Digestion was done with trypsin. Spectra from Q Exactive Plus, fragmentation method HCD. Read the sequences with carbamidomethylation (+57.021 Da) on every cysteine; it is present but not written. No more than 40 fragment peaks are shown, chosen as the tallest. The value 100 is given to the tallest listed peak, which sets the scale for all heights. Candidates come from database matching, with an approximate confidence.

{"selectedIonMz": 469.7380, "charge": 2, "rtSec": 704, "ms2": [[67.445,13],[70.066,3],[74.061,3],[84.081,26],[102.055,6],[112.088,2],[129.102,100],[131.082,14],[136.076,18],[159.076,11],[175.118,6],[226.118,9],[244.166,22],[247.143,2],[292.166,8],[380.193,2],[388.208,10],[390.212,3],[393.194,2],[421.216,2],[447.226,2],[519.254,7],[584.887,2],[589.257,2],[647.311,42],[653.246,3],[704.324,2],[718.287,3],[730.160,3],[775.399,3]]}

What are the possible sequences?
YKQENTR - high, 99%

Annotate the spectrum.
mz,ion
647.311,y5
84.081,Imm-K-NH3
136.076,Imm-Y
388.208,y6++
292.166,b2
519.254,y4
102.055,Imm-E
175.118,y1
390.212,y3
775.399,y6
74.061,Imm-T
112.088,Imm-R-NH3

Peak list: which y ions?
y1, y3, y4, y5 and y6.